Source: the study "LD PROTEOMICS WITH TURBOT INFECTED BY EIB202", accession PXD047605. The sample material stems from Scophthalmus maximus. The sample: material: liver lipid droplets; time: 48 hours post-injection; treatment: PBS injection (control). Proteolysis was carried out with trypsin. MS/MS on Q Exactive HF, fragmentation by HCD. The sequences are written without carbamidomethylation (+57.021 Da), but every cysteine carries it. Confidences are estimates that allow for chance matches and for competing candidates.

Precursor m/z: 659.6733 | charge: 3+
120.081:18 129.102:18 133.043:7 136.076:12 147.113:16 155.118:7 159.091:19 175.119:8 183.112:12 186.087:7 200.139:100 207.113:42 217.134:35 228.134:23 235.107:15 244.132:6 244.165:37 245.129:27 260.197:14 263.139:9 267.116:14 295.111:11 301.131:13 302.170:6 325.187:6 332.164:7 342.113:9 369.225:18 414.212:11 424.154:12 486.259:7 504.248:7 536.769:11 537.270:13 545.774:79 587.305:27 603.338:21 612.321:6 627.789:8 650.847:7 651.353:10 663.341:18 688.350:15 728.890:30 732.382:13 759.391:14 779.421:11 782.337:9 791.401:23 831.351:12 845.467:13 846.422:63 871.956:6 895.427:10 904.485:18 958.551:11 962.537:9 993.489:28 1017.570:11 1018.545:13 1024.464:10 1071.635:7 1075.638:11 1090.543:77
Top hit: SFGQTPCQLLIEPHPPR
Conf.: 99%
Close rivals: none close
Modified residues: only the fixed ones
Calculated mass: 1975.9938 Da
Error: +2.1 ppm
Explained intensity: 22%
Cleavages seen: 10 of 16
Neutral mass: 1975.998 Da
Residues the ladder does not order: S1-F2, G3-Q4, P6-Q8, P13-H14
Ions assigned: immonium F = 120.081, immonium C(cam) = 133.043, y1+ = 175.119, a2+ = 207.113, b2+ = 235.107, y4-NH3++ = 245.129, y5++ = 302.170, y3+ = 369.225, y5+ = 603.338, internal PCQLL = 612.321, y12++ = 728.890, y6+ = 732.382, y13++ = 779.421, y7+ = 845.467, y15++ = 871.956, y8+ = 958.551, y9+ = 1071.635
Probable second peptide in the scan: NLPFSATPDDLK [z=2] - y1+ = 147.113, b2+ = 228.134, y2+ = 260.197, b3+ = 325.187, y5+ = 587.305, y6+ = 688.350, y7+ = 759.391, y8+ = 846.422, y9+ = 993.489, y10+ = 1090.543